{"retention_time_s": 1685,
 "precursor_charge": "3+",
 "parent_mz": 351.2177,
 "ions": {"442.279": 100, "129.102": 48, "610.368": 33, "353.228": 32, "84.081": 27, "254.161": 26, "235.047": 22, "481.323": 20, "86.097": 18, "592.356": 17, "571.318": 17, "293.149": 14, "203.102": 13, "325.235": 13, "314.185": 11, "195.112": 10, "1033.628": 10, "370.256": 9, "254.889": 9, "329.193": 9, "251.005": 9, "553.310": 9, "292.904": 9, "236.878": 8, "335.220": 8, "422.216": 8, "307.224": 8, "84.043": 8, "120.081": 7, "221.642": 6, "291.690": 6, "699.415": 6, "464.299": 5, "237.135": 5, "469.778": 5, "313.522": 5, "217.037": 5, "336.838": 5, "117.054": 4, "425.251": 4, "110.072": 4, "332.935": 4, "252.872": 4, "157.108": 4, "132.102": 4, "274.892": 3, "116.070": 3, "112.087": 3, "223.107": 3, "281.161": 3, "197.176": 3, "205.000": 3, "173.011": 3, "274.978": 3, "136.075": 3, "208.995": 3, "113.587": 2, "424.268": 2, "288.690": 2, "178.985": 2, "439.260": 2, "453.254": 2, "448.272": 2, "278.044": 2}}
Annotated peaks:
132.102,y1 +L
442.279,y4 +PRG
221.642,y4++
571.318,y5 +E
699.415,y6 +K
448.272,y8++ +PV
254.161,b2 +RP
353.228,b3 +V
481.323,b4 +K
610.368,b5 +E
424.268,y4-H2O
425.251,y4-NH3
553.310,y5-H2O
439.260,y8-H2O++
237.135,b2-NH3
335.220,b3-H2O
464.299,b4-NH3
592.356,b5-H2O
325.235,a3
84.043,E-H2O immonium
84.081,K-NH3 immonium
86.097,L/I immonium
112.087,R-NH3 immonium
Matches:
  RPVKEPRGL, probability 0.99
Formula: C46H82N16O12
Precursor error: +1.4 ppm
Matched intensity: 56%
Backbone bonds with an ion: 6 of 8
Source protein: ProSAAS (PCSK1N, Q9UHG2)
Residues: 35-43
Neutral mass: 1050.631 Da
Stretches of unproven order: P6-G8

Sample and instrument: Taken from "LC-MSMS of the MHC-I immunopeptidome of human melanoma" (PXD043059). The analysed material came from Homo sapiens. Enzyme field: none; sample not digested. Measured on orbitrap.